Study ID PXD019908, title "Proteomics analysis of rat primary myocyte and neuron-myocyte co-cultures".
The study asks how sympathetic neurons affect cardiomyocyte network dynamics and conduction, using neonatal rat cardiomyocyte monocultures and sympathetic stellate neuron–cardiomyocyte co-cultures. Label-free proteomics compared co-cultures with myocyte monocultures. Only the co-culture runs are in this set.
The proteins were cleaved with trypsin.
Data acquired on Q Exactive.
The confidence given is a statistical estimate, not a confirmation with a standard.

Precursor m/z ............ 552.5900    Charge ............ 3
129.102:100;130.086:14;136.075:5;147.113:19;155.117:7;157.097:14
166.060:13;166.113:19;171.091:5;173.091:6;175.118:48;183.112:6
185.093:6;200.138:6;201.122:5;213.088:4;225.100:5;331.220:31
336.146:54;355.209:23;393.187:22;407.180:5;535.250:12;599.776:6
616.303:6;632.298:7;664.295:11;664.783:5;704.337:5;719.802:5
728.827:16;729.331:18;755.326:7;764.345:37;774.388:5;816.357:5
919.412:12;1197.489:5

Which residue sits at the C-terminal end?
It is arginine (R).

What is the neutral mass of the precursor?
1654.748 Da, found by subtracting 1.00728 from the m/z and multiplying the difference by 3.

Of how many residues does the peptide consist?
Peptide length = 13 residues.

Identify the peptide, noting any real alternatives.
KAEEEHVEEEDRR
ID confidence: near certain, 99%
Not ruled out: none

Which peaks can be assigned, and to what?
175.118  y1
331.220  y2
166.113  y2(2+)
704.337  y5
535.250  y8(2+)
599.776  y9(2+)
664.295  y10(2+)
728.827  y11(2+)
764.345  y12(2+)
200.138  b2
816.357  y6-17
719.802  y11-18(2+)
755.326  y12-18(2+)
183.112  b2-17
729.331  y11(2+) iso1

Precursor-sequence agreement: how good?
The theoretical value, m/z 552.5922, yields a relative error of -3.9 ppm.

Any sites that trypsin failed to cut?
Yes, 2; the enzyme did not cut after K1 and R12.